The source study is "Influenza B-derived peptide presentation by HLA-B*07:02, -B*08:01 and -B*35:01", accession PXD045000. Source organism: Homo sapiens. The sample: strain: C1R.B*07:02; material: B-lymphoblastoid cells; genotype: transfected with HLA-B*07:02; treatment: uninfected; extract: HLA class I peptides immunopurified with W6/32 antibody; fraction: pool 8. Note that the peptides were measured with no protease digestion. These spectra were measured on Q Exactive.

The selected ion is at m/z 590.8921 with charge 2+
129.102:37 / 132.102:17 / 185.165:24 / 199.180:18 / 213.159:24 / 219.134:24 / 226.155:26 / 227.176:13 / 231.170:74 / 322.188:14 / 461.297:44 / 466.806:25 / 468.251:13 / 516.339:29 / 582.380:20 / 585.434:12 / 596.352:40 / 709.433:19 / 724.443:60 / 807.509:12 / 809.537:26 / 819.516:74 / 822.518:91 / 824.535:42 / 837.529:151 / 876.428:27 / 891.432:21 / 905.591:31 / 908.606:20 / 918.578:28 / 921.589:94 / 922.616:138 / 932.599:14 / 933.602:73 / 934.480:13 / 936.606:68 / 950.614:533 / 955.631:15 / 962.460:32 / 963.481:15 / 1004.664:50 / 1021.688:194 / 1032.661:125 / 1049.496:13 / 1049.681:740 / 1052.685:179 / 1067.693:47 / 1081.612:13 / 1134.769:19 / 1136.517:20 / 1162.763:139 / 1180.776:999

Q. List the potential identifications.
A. KPNQKKLIVL, near certain

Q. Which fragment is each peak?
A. y1 132.102, internal LI-28 199.180, y2-18 213.159, b2 226.155, internal LI 227.176, y2 231.170, b3-18 322.188, b8-18^2 466.806, b4 468.251, b9-18^2 516.339, prec-17^2 582.380, y5 585.434, b5 596.352, internal PNQKKL 709.433, b6 724.443, a7 809.537, b7-18 819.516, b7 837.529, a8 922.616, b8-18 932.599, b8 950.614, y8 955.631, a9 1021.688, b9-17 1032.661, b9 1049.681, y9 1052.685, prec 1180.776

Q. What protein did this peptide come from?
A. Zinc finger CCHC domain-containing protein 7 (ZCCHC7, Q8N3Z6), residues 68 to 77.